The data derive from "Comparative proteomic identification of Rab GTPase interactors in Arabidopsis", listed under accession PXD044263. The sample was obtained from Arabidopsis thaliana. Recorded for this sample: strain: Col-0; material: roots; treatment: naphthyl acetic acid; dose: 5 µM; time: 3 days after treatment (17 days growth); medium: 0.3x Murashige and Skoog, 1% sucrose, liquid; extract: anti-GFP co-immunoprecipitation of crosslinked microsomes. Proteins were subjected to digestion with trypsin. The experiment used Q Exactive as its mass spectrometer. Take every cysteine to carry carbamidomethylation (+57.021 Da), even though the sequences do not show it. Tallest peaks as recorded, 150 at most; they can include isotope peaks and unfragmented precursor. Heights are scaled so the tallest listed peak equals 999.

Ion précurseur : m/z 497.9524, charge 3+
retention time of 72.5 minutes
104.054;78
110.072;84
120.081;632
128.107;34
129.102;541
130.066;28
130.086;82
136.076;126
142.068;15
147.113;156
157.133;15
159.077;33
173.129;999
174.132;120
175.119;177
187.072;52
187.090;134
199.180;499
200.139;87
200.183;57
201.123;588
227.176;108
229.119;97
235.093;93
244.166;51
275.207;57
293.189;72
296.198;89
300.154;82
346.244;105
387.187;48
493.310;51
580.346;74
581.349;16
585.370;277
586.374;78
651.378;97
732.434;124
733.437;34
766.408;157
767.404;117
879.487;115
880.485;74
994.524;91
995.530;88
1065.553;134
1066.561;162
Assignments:
ion	m/z
y(1) +K	147.113
y(2) +K	275.207
y(3) +A	346.244
y(4) +F	493.310
y(5) +S	580.346
y(6) +A	651.378
y(7) +D	766.408
y(8) +L	879.487
y(9) +D	994.524
y(10) +A	1065.553
b(2) +LL	227.176
y(1)-18	129.102
y(1)-17	130.086
b(3)-18	296.198
a(2)	199.180
int. LAD	300.154
int. SLAD	387.187
immonium F	120.081
a(2) isotope	200.183
y(5) isotope	581.349
y(7) isotope	767.404
y(8) isotope	880.485
y(9) isotope	995.530
y(10) isotope	1066.561
Rank 1: LLSLADLDASFAKK (near certain, 99%)
PTMs: none
Theoretical neutral mass: 1490.8344 Da
Error: +0.6 ppm
Intensity explained: 52%
Taxon: Arabidopsis thaliana